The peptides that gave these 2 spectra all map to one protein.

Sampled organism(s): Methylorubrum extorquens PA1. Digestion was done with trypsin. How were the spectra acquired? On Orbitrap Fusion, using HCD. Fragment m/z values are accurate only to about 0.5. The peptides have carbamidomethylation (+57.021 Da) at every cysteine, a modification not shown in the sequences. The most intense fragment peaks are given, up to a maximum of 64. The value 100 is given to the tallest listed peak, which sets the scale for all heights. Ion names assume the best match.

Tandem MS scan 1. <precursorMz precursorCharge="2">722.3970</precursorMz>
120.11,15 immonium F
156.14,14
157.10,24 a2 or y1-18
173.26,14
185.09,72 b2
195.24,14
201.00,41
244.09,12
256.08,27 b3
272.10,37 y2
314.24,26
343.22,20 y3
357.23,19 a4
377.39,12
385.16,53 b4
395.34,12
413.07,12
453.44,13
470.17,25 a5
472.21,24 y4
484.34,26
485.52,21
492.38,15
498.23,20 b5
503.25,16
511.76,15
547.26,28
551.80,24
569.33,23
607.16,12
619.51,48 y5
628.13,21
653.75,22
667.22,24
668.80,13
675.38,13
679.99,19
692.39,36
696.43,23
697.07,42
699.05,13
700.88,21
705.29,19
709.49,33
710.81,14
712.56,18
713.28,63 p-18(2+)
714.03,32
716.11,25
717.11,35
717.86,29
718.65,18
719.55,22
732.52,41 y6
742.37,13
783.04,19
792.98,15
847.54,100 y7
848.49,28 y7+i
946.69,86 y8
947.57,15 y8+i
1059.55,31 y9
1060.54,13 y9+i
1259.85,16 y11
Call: LAAELVDLFEAPR
Match confidence: very strong, 99%

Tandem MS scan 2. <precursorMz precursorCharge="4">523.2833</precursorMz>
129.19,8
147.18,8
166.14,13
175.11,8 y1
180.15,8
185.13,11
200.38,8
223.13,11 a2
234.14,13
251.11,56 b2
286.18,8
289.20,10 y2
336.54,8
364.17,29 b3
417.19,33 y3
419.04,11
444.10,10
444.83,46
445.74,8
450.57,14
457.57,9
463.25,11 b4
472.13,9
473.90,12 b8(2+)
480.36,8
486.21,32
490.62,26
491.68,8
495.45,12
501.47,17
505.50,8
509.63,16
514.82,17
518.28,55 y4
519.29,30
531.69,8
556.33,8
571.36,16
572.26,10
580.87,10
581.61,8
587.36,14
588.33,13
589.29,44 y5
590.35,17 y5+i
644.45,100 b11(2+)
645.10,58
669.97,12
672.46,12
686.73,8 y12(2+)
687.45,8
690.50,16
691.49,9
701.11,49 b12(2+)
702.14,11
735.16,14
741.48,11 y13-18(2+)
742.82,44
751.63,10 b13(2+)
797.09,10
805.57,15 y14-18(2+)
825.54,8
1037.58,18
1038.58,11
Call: LHLVQQARPEDLTATQNR
Match confidence: very strong, 99%

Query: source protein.
UDP-N-acetylglucosamine--N-acetylmuramyl-(pentapeptide) pyrophosphoryl-undecaprenol N-acetylglucosamine transferase (murG, A9VWV3).

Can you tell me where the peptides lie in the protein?
LHLVQQARPEDLTATQNR (222-239), LAAELVDLFEAPR (325-337).

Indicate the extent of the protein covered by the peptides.
The peptides include 31 of the 369 residues of the protein (8%).